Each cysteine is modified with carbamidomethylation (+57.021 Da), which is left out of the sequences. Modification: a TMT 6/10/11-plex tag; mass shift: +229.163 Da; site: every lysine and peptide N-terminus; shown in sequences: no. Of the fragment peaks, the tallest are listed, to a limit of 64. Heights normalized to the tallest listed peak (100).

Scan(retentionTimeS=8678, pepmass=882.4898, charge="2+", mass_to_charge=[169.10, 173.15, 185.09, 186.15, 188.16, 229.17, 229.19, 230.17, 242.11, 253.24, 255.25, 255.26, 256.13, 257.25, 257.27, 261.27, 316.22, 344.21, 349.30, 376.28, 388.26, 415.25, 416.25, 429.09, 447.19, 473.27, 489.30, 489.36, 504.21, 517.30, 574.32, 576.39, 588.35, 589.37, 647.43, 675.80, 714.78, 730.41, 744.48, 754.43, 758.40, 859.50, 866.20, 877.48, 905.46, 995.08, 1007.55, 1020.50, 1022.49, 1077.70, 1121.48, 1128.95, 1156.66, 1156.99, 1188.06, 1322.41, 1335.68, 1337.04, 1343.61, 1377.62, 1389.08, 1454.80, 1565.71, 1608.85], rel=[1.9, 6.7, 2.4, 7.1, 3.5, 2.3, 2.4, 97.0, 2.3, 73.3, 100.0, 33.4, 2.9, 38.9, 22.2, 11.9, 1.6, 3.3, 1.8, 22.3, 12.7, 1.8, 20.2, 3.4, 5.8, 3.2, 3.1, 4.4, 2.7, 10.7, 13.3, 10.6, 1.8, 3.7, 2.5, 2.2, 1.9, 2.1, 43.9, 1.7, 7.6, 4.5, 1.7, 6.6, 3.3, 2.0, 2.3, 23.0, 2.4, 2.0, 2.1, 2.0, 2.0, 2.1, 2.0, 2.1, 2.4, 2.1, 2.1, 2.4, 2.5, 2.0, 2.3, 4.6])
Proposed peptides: {"WTGPSFDPASLK": "99%"}
Modified residues: only the fixed ones; Explained intensity: 44%; Backbone bonds with an ion: 10 of 11; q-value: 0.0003
Annotated peaks: y1 at 376.28, y2 at 489.36, y3 at 576.39, y4 at 647.43, y5 at 744.48, y6 at 859.50, b1 at 416.25, b2 at 517.30, b3 at 574.32, b5 at 758.40, b6 at 905.46, b7 at 1020.50, a1 at 388.26, a2 at 489.30, a5 at 730.41, a6 at 877.48, int. GPS at 242.11, int. TGP at 256.13, int. PSFD at 447.19, cleaved tag at 230.17

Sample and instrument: The sample originates from Cyprinodon variegatus. Recorded for this sample: run type: fraction series; material: liver; sex: male; TMT mix: 5 ethinyl estradiol 100 ng/L pools and 5 solvent control (DMSO) pools; time: 7 days exposure. Digestion of the proteins employed trypsin. MS instrument: LTQ Orbitrap Elite.